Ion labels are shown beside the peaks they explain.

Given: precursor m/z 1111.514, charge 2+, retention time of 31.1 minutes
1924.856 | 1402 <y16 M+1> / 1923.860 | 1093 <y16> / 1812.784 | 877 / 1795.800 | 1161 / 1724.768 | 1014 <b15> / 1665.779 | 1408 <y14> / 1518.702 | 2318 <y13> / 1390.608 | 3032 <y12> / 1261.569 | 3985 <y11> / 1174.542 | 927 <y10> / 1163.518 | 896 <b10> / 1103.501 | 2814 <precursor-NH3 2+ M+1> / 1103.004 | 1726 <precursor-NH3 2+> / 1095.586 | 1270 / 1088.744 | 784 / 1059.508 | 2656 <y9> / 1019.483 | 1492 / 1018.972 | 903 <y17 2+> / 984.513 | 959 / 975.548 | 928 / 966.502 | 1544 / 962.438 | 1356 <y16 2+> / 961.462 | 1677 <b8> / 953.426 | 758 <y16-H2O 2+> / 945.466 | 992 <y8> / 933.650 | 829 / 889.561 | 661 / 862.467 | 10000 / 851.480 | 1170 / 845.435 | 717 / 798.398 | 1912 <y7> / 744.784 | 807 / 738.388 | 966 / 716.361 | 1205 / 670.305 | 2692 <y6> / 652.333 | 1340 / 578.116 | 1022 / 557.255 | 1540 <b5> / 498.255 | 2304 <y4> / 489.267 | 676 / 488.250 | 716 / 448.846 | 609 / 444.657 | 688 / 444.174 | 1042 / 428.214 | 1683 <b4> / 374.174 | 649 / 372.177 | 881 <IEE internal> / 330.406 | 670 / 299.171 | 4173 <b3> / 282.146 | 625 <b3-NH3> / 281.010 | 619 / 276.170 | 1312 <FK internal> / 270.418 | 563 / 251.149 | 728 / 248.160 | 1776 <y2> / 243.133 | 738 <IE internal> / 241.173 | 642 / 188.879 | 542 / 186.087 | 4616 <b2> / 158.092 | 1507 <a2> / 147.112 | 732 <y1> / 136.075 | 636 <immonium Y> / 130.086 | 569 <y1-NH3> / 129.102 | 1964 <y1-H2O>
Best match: NAIEEFKESDNFKGDSYTK
Probability: 0.99
Not ruled out: none in contention
Mods: none | Calculated monoisotopic mass: 2221.0175 Da | Bond coverage: 15 of 18 | Taxon: Prevotella intermedia | Precursor neutral mass: 2221.013 Da | Order not fixed by the main ion series: N1-A2, G14-D15, S16-Y17

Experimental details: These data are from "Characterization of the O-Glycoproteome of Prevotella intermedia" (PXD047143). Sample species: Prevotella intermedia ATCC 25611 = DSM 20706. Recorded for this sample: strain: ATCC 25611. Digestion protease: trypsin. The experiment used Orbitrap Fusion Lumos as its mass spectrometer.